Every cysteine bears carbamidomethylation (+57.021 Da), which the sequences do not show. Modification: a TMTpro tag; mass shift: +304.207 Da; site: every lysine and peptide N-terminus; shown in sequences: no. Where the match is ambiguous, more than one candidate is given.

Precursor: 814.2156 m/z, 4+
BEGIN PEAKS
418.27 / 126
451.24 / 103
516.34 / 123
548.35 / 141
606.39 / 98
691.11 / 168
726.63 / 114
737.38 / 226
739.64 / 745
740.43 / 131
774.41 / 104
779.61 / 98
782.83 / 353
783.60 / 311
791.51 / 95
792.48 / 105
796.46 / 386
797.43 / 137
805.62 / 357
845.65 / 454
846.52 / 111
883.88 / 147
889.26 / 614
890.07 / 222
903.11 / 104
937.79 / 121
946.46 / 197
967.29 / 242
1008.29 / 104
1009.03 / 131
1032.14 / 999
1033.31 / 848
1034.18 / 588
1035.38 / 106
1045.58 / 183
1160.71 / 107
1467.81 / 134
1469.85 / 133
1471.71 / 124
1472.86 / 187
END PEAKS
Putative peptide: LTSPAAAEKPDLAGYEAQGARPK [very high]
Theoretical neutral mass: 3252.8288 Da; Precursor error: +1.4 ppm; Intensity explained: 43%; Cleavages seen: 11 of 22; Protein's organism: Rattus norvegicus; Measured neutral mass: 3252.833 Da; Stretches of unproven order: T2-S3, P4-A5, A6-E8, P10-D11, G14-Y15, E16-R21
Fragment ions: 451.24 y1, 548.35 y2, 1160.71 y8, 691.11 y10^2, 726.63 y11^2, 782.83 y12^2, 889.26 y14^2, 737.38 y15^3, 883.88 y20^3, 946.46 y22^3, 418.27 b1, 606.39 b3, 774.41 b5, 1045.58 b8, 739.64 b9^2, 937.79 b13^2, 903.11 b21^3, 516.34 y7^2 or y12-18^3, 845.65 b11^2 or b6

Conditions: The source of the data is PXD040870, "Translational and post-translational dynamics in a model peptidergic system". Organism: Rattus norvegicus. Recorded for this sample: strain: Sprague Dawley; material: supraoptic nucleus (neuronal cell bodies); group: treatments mixed within TMT plex: control and 48 h water deprivation; fraction: 13. Enzyme: trypsin. MS instrument: Orbitrap Fusion Lumos | fragmentation: CID. Fragment tolerance: 0.5 m/z.